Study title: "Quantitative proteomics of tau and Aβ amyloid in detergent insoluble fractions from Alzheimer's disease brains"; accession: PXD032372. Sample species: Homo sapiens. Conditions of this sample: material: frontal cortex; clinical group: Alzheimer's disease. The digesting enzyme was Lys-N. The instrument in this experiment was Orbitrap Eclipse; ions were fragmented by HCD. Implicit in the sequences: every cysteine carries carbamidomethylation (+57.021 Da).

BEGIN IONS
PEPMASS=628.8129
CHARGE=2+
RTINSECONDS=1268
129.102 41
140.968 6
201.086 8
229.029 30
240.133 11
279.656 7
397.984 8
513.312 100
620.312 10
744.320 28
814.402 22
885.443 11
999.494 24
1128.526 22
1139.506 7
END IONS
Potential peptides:
#1 KENAGEDPGLAR, probability 90%
Chemical formula: C51H85N17O20 | Theoretical neutral mass: 1255.6157 Da | Share of listed intensity explained: 68% | Cleavages seen: 5 of 11 | Source protein: Dermcidin (DCD, P81605) | Residues: 42-53 | Species: Homo sapiens | Neutral mass: 1255.611 Da | Termini: one end was not made by the enzyme | Order not fixed by the main ion series: G5-D7, P8-R12
Peak labels: 513.312 (y5); 814.402 (y8); 885.443 (y9); 999.494 (y10); 1128.526 (y11); 744.320 (b7); 240.133 (b2-H2O); 620.312 (parent-NH3^2)